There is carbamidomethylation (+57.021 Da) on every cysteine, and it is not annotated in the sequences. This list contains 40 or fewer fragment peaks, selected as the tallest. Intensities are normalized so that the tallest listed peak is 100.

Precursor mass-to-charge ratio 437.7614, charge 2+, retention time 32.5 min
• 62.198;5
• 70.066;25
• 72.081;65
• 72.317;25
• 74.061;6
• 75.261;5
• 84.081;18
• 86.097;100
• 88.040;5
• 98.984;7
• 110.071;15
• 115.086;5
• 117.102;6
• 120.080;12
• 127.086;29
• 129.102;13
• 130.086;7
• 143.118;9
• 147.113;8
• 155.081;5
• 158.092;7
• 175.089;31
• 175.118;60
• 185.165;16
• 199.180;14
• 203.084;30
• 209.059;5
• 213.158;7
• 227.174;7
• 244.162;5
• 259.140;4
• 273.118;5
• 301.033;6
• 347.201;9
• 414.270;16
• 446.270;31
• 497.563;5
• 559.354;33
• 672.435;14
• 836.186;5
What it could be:
  AMIIVATR (99%)
Chemical formula: C38H71N11O10S; Error: -2.7 ppm; Bonds covered: 5 of 7; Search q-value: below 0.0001; Order taken from the database: A1-M2, A6-T7
Explained peaks:
  175.118 y1
  347.201 y3
  446.270 y4
  559.354 y5
  672.435 y6
  203.084 b2
  158.092 y1-NH3
  259.140 y2-NH3
  175.089 a2
  185.165 internal IV-CO
  199.180 internal II-CO
  213.158 internal IV
  227.174 internal II
  72.081 V immonium
  74.061 T immonium
  86.097 L/I immonium

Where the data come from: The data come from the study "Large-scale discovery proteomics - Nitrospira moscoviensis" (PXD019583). Origin (species): Nitrospira moscoviensis. Experimental condition: run type: fraction series; strain: M-1; genome: NZ_CP011801.1; material: cells; medium: NOB mineral salts medium with nitrite; setting: membrane bioreactor, steady state; extract: soluble protein fraction, high pH reversed-phase fractionated; fraction: high pH fraction 8. The digestion used trypsin. Instrument of acquisition: Q Exactive.